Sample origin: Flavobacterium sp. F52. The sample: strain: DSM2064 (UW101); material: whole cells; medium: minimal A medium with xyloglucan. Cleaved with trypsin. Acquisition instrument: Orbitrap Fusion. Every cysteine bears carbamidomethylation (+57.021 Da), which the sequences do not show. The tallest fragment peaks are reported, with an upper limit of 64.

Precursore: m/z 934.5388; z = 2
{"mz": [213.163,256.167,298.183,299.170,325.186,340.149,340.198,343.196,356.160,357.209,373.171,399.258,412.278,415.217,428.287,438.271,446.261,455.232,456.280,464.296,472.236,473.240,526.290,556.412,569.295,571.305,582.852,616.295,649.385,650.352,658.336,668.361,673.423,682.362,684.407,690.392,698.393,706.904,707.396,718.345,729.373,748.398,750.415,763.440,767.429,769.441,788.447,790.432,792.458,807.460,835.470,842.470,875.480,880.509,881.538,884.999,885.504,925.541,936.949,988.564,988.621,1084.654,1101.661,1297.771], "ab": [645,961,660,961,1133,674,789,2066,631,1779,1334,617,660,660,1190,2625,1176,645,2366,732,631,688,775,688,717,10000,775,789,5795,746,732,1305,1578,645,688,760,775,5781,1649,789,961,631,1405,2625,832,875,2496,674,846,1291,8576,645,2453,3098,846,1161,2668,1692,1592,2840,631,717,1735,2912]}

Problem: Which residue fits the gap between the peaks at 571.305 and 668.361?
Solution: The two peaks differ by 97.056; this matches proline (P), residue mass 97.053.

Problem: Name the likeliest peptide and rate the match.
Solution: VVGSIDPVLLSDVKDAIK
ID confidence: 99%

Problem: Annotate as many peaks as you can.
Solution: 256.167 (b3) | 325.186 (b4-H2O) | 343.196 (b4) | 357.209 (internal VGSI) | 373.171 (internal GSID) | 415.217 (internal LSDV) | 428.287 (a5) | 438.271 (b5-H2O) | 446.261 (y4) | 456.280 (b5) | 571.305 (b6) | 649.385 (y12^2+) | 650.352 (b7-H2O) | 668.361 (b7) | 673.423 (y6) | 698.393 (y13-NH3^2+) | 706.904 (y13^2+) | 763.440 (y14^2+) | 767.429 (b8) | 788.447 (y7) | 835.470 (y16^2+) | 875.480 (y8) | 880.509 (b9) | 884.999 (y17^2+) | 925.541 (precursor-H2O^2+) | 988.564 (y9) | 1101.661 (y10) | 1297.771 (y12)

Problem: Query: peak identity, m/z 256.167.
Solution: m/z 256.167 = b3; the first 3 residues (VVG), charge 1+.

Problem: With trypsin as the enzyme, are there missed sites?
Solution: 1, on the C-terminal side of K14.

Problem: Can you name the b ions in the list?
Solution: b3, b4, b5, b6, b7, b8 and b9.

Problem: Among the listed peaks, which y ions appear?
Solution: y4, y6, y7, y8, y9, y10, y12, y13, y14, y16 and y17.